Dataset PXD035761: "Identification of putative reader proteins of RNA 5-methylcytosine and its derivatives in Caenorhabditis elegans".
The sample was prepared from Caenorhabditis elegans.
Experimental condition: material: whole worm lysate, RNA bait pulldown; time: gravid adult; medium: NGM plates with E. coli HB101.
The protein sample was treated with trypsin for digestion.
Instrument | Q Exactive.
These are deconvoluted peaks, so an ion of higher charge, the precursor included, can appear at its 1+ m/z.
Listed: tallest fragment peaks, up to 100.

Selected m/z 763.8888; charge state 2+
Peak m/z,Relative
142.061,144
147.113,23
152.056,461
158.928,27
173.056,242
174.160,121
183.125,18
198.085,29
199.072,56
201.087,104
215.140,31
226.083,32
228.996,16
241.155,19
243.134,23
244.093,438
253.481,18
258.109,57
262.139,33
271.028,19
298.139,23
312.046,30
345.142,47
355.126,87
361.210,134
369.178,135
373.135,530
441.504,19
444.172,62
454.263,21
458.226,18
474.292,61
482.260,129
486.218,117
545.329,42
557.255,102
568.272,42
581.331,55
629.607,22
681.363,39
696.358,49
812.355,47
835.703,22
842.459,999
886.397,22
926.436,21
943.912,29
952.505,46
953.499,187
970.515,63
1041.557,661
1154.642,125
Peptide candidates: {"DGAEIAQPAEAIVDK": "high, 99%"}
PTMs: none | Formula: C65H107N17O25 | Monoisotopic mass: 1525.7624 Da | Precursor mass error: +0.4 ppm | Protein's organism: Caenorhabditis elegans | Residues the ladder does not order: D1-G2, P8-E10
Peak assignments: y_8 (842.459); y_10 (1041.557); b_4 (373.135); b_3 (244.093); b_2 (173.056); y_9-NH3 (953.499); internal-PAEA (369.178); y_3 (361.210); internal-PAEAI (482.260); y_11 (1154.642); b_5 (486.218); internal-AE (201.087); b_6 (557.255); b_4-H2O (355.126); y_9 (970.515); y_4 (474.292); internal-GAE (258.109); internal-PAEAIV (581.331); a_4 (345.142); y_9-H2O (952.505); y_5 (545.329); y_2 (262.139); b_3-H2O (226.083); internal-EI-CO (215.140); y_1 (147.113); internal-EI (243.134); internal-PAE (298.139); a_5 (458.226)